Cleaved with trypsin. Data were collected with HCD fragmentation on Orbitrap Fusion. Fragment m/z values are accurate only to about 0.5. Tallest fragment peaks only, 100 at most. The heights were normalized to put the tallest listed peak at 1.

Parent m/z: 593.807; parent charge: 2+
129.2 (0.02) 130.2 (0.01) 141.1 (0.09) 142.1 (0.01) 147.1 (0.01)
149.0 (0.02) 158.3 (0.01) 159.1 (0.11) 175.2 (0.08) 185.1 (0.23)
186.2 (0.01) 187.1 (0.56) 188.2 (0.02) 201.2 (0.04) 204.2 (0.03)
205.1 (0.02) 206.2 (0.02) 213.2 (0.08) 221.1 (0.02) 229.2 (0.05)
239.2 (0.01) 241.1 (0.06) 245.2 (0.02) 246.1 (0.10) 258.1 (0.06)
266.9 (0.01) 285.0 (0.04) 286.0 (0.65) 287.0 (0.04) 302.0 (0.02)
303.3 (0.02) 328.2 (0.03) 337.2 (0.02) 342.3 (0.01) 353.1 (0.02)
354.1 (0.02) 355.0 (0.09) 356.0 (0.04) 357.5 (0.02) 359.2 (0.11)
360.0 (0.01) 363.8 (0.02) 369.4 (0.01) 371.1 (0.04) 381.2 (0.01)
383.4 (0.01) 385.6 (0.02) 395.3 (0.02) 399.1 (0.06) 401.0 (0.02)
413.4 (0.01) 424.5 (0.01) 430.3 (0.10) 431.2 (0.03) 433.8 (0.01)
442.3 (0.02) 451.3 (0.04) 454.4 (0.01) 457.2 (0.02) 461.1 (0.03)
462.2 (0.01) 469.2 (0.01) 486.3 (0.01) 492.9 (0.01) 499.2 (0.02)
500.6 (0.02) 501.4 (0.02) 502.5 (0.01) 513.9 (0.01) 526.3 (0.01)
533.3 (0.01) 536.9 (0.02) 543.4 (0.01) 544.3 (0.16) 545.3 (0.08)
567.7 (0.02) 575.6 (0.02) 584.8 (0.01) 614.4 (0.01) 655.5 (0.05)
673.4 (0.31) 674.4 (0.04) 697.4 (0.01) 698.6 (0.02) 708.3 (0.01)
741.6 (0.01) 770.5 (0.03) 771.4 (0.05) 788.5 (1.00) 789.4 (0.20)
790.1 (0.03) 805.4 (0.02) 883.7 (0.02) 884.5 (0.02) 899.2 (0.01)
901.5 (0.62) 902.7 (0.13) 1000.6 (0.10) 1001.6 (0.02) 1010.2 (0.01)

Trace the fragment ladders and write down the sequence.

Since the precursor at m/z 593.807 has charge 2+, its neutral mass is 1185.599 Da.

From a start of water plus a proton (19.018), the y ions read from the C-terminal end:
y1 175.2: +156.2 = R
y2 246.1: +70.9 = A
y3 359.2: +113.1 = L/I
y4 430.3: +71.1 = A
y5 544.3: +114.0 = N
y6 673.4: +129.1 = E
y7 788.5: +115.1 = D
y8 901.5: +113.0 = L/I
y9 1000.6: +99.1 = V
From: last y ion; to: whole peptide (MH+); difference: 186.0 = a gap, perhaps W, or A + D, or E + G, or S + V

The b series is read from the N-terminus and starts from a proton (1.007):
b ion 187.1: +186.1 = a gap, perhaps W, or A + D, or E + G, or S + V
b ion 286.0: +98.9 = V
b ion 399.1: +113.1 = L/I

Reading, N- to C-terminus: <gap 186.1>VLDENALAR (unresolved stretches are given as masses). L = Leu or Ile.

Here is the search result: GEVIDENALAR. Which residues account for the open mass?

GE weighs 186.064, for the gap of 186.1.
Whole peptide: calculated 1185.599 Da, measured 1185.599.

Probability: 99%
Explained peaks: 159.1: a2; 175.2: y1; 187.1: b2; 229.2: y2-NH3; 246.1: y2; 258.1: a3; 286.0: b3; 337.2: y6++; 359.2: y3; 360.0: y3 13C; 399.1: b4; 430.3: y4; 431.2: y4 13C; 451.3: y8++; 544.3: y5; 655.5: y6-H2O; 673.4: y6; 674.4: y6 13C; 770.5: y7-H2O; 771.4: y7-NH3; 788.5: y7; 789.4: y7 13C; 901.5: y8; 902.7: y8 13C; 1000.6: y9; 1001.6: y9 13C